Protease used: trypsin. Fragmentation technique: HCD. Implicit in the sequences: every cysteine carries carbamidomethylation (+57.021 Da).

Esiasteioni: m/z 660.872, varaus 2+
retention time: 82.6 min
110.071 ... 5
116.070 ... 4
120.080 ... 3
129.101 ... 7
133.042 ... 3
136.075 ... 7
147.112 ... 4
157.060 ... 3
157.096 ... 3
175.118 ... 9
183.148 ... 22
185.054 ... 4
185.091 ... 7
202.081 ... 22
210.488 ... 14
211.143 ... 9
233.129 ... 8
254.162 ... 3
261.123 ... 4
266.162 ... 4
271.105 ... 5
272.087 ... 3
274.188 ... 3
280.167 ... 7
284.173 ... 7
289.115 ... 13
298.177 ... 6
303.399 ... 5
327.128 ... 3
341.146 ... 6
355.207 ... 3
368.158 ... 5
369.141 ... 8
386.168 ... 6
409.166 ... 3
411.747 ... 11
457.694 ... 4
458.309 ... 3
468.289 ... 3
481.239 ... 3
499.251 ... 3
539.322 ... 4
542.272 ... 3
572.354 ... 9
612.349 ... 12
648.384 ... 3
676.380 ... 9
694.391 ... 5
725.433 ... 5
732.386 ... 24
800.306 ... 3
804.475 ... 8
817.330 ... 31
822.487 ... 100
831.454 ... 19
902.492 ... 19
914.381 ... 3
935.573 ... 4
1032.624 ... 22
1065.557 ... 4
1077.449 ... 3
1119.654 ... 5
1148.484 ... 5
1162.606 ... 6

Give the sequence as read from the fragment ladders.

Since the precursor at m/z 660.872 has charge 2+, its neutral mass is 1319.729 Da.

y series, read from the C-terminus, beginning at water plus a proton (19.018):
y1 147.112: +128.094 = K
y2 284.173: +137.061 = H
y3 355.207: +71.034 = A
y(n) 612.349: +257.142 = a gap, perhaps E + K, or R + T
y(n) 725.433: +113.084 = L/I
y(n) 822.487: +97.054 = P
y(n) 935.573: +113.086 = L/I
y(n) 1032.624: +97.051 = P
y(n) 1119.654: +87.030 = S
Spacing between the final y ion and MH+: 201.08 = a gap, perhaps N + S

b series read N-terminus first; origin at a proton (1.007):
b2 202.081: +201.074 = a gap, perhaps N + S
b3 289.115: +87.034 = S
b4 386.168: +97.053 = P
b5 499.251: +113.083 = L/I

The steps fix [201.074]SPLPL[257.142]AHK, where a mass stands for residues that they leave open. Mass does not tell L from I, so L stands for either.

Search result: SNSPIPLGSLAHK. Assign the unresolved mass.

Gap 201.074 -> SN (201.075)
Gap 257.142 -> GSL (257.138)
The peptide's calculated mass is 1319.720 Da.

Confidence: firm
Annotation: 822.487 is y8; 183.148 is internal-PI-CO; 1032.624 is y10; 202.081 is b2; 289.115 is b3; 612.349 is y6; 411.747 is y8(2+); 211.143 is internal-PI; 804.475 is y8-H2O; 369.141 is b4-NH3; 185.091 is internal-SP; 280.167 is internal-SPI-H2O; 284.173 is y2; 129.101 is y1-H2O; 386.168 is b4; 298.177 is internal-SPI; 271.105 is b3-H2O; 725.433 is y7; 1119.654 is y11; 368.158 is b4-H2O; 110.071 is Imm-H; 935.573 is y9; 539.322 is internal-PLGSLA; 261.123 is a3; 266.162 is y2-H2O; 147.112 is y1; 185.054 is b2-NH3; 355.207 is y3; 272.087 is b3-NH3; 481.239 is b5-H2O; 499.251 is b5; 157.096 is internal-SP-CO